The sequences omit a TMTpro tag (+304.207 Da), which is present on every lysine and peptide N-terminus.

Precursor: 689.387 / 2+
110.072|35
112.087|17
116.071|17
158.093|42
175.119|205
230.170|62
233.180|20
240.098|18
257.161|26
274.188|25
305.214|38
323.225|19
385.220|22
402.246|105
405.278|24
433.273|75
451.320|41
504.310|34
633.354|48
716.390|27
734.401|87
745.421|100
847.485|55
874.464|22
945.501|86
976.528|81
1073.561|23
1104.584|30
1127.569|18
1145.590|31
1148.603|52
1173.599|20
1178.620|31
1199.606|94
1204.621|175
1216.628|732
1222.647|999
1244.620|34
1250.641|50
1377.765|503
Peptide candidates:
#1 QAETLEQVR (99%)
Modified residues: only the fixed ones; Molecular formula: C52[13C]7H101N15[15N]2O20; Monoisotopic mass: 1376.7584 Da; Protein match: Rab GTPase-binding effector protein 2 (RABEP2, Q9H5N1); Observed mass: 1376.759 Da
Peak identities: 175.119 is y1 | 274.188 is y2 | 402.246 is y3 | 745.421 is y6 | 874.464 is y7 | 945.501 is y8 | 433.273 is b1 | 504.310 is b2 | 633.354 is b3 | 734.401 is b4 | 847.485 is b5 | 976.528 is b6 | 1104.584 is b7 | 158.093 is y1-NH3 | 257.161 is y2-NH3 | 385.220 is y3-NH3 | 716.390 is b4-H2O | 405.278 is a1 | 1377.765 is precursor | 112.087 is R-NH3 immonium | 305.214 is whole tag

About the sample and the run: The specimen is from Homo sapiens. Protease used: trypsin. The mass spectrometer was Q Exactive HF-X. The peak lists were processed by MaxQuant, which moves fragments of known charge to their 1+ m/z.